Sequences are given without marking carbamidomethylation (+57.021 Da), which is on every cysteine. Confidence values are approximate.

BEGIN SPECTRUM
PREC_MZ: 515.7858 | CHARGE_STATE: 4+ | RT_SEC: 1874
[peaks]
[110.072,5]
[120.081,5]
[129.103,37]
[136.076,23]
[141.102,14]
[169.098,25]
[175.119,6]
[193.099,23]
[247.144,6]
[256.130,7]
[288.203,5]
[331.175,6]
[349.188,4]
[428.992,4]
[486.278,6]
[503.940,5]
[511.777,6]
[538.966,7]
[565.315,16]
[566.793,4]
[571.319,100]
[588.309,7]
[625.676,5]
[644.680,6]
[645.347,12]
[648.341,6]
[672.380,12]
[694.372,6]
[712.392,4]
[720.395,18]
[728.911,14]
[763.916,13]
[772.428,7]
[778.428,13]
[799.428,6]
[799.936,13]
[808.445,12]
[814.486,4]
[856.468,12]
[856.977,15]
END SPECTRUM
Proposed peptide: KGYPASPNGYPRRIQLSR
Est. probability: 90%
Molecular formula: C91H146N30O25
Theoretical neutral mass: 2059.1075 Da
Precursor error: +3.2 ppm
Intensity explained: 56%
Protein's organism: Homo sapiens
Labelled peaks: 136.076 imm Y; 169.098 b2-NH3; 175.119 y1; 256.130 int. PAS; 331.175 b3-H2O; 349.188 b3; 486.278 y12+++; 538.966 y14+++; 571.319 y15+++; 625.676 y16+++; 644.680 y17+++; 720.395 y12-NH3++; 728.911 y12++; 763.916 y13-NH3++; 772.428 y13++; 799.428 y14-NH3++; 856.468 y15++; 856.977 y15++ iso1

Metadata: Taxonomy: Homo sapiens. Protein digestion was performed with trypsin. Fragmented by HCD.